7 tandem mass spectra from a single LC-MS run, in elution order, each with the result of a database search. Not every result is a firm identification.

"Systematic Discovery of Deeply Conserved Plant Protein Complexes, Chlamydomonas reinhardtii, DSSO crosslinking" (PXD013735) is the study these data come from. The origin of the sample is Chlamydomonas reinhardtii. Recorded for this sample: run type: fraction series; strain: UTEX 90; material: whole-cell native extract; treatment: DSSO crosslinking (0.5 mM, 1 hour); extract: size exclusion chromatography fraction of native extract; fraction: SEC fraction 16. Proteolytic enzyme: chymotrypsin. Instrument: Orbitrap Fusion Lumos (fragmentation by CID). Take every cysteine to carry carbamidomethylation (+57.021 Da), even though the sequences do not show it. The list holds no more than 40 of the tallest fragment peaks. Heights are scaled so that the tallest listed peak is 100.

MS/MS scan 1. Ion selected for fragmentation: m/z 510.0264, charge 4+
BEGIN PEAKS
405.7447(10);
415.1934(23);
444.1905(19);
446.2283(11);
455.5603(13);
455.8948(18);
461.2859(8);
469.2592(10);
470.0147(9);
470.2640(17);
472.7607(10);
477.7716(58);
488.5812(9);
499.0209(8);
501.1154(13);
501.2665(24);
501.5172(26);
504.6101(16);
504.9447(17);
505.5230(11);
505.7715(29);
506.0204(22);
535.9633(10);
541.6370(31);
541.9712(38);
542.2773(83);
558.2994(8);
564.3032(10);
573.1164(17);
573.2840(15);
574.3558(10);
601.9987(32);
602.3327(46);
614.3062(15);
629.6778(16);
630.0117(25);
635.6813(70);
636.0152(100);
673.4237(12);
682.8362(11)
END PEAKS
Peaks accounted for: y5 (574.3558), y6 (673.4237), y7²⁺ (405.7447), y9²⁺ (477.7716), y15³⁺ (541.6370), b3 (415.1934), b9²⁺ (542.2773), b11²⁺ (614.3062), b12²⁺ (682.8362), b12³⁺ (455.5603), b13³⁺ (488.5812), b15³⁺ (564.3032), b16³⁺ (601.9987), b17³⁺ (635.6813), y9-NH3²⁺ (469.2592), p-H2O⁴⁺ (505.5230), p-NH3⁴⁺ (505.7715), b12³⁺ 13C (455.8948), p-NH3⁴⁺ 13C (506.0204), y15³⁺ 13C (541.9712), b16³⁺ 13C (602.3327), b17³⁺ 13C (636.0152)
Top hit: REEGRLINDGSHVKVITN (90%)
Error: +0.1 ppm | Bond coverage: 8 of 17 | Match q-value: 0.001 | Protein's organism: Chlamydomonas reinhardtii | Measured neutral mass: 2036.076 Da

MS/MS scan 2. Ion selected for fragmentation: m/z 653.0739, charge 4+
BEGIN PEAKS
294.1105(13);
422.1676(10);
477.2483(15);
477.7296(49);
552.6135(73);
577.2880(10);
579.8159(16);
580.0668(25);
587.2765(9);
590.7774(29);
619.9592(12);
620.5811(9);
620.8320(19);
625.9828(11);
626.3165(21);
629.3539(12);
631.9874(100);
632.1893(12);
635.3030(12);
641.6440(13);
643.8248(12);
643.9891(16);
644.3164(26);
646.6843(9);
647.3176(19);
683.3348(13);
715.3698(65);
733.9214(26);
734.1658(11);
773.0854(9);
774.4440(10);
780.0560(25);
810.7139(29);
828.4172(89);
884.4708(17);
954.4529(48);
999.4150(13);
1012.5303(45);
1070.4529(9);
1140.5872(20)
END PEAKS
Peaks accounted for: y14²⁺ (715.3698), y14³⁺ (477.2483), y16²⁺ (828.4172), y16³⁺ (552.6135), y22³⁺ (780.0560), b6 (626.3165), b9 (954.4529), b9²⁺ (477.7296), b11²⁺ (590.7774), PKEEAQ internal (683.3348)
Top hit: AAEPKEEAQPEPEEAPAPKKTGTGF (60%) or none of these (40%)
Measured neutral mass: 2608.266 Da

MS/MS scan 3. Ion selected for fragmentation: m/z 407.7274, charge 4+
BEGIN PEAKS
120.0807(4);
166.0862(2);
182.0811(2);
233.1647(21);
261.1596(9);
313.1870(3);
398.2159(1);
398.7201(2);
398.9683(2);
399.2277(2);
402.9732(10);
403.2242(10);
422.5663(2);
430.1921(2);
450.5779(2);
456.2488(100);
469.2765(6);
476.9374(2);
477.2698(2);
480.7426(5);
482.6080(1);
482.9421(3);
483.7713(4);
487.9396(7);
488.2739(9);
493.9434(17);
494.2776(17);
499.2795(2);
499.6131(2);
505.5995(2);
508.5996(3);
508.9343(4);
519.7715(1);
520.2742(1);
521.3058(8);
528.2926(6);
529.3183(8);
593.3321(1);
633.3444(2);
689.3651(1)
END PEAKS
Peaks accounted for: y1 (182.0811), y7²⁺ (469.2765), y7³⁺ (313.1870), y11²⁺ (633.3444), y11³⁺ (422.5663), y12³⁺ (456.2488), y13³⁺ (493.9434), b2 (261.1596), b13³⁺ (482.6080), a2 (233.1647), p-H2O⁴⁺ (402.9732), p-NH3⁴⁺ (403.2242), imm F (120.0807), b13³⁺ 13C (482.9421), y13³⁺ 13C (494.2776)
Top hit: FLTGGVDKRTIEKY via the M+1 peak (85%) or none of these (15%)
Bond coverage: 5 of 13 | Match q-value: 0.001 | Protein's organism: Chlamydomonas reinhardtii | Measured neutral mass: 1626.880 Da (M+1 peak)

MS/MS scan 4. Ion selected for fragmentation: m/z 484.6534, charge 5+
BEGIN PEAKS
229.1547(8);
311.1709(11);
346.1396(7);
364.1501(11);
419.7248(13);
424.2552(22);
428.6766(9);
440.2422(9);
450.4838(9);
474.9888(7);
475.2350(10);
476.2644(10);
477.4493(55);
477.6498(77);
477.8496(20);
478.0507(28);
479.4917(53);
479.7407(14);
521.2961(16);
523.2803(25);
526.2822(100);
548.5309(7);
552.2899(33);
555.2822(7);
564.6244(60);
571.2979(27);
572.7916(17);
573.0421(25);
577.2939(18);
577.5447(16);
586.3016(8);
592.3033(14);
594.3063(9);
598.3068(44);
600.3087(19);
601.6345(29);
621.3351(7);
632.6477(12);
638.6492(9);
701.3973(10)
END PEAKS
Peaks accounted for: y2 (229.1547), y13³⁺ (523.2803), y14³⁺ (552.2899), y15³⁺ (571.2979), y16³⁺ (600.3087), y17³⁺ (638.6492), b6 (621.3351), b6²⁺ (311.1709)
Top hit: IAHLADSGSLDM[Oxidation]IKEAQTRHPL (75%) or none of these (25%)
Measured neutral mass: 2418.231 Da

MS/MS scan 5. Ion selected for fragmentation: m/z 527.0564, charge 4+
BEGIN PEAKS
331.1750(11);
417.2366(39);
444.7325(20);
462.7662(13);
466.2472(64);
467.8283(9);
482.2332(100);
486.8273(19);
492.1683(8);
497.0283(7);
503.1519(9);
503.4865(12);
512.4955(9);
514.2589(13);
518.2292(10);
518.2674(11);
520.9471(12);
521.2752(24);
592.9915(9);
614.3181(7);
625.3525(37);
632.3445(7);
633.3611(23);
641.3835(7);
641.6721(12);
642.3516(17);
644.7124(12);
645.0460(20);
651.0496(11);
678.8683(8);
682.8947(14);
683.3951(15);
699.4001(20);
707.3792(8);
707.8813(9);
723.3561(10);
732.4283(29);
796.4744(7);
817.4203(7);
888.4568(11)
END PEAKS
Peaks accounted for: y5 (514.2589), y6 (642.3516), b11²⁺ (633.3611), b12²⁺ (682.8947), b13²⁺ (732.4283), b14²⁺ (796.4744), b12²⁺ 13C (683.3951)
Top hit: CLRARVLPAVEVVKSATVH (60%) or none of these (40%)
Measured neutral mass: 2104.196 Da

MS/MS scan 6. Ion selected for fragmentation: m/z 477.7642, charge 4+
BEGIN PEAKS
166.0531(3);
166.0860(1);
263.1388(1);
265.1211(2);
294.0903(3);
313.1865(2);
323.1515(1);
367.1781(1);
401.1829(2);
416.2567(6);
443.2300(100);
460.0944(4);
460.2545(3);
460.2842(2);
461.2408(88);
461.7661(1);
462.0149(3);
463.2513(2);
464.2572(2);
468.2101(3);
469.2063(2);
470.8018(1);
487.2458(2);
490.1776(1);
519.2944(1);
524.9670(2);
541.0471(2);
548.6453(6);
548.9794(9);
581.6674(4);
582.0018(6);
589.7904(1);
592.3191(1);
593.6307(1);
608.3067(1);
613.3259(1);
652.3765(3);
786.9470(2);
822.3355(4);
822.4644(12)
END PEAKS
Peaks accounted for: -
Top hit: unknown
Measured neutral mass: 1907.028 Da

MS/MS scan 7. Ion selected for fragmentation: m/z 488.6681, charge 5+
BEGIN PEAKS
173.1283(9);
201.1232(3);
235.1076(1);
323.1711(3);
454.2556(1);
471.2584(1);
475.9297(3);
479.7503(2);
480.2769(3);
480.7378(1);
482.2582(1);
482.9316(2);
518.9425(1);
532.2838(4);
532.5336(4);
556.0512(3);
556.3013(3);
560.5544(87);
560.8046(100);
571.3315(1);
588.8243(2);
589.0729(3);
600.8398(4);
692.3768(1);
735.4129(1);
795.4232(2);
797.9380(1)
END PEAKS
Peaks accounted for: y5²⁺ (323.1711), y12³⁺ (475.9297), y13³⁺ (518.9425), y20⁵⁺ (471.2584), b2 (201.1232), b13²⁺ (735.4129), a2 (173.1283)
Top hit: SIISIKQDEDKIVPIDDHKVF (70%) or none of these (30%)
Measured neutral mass: 2438.304 Da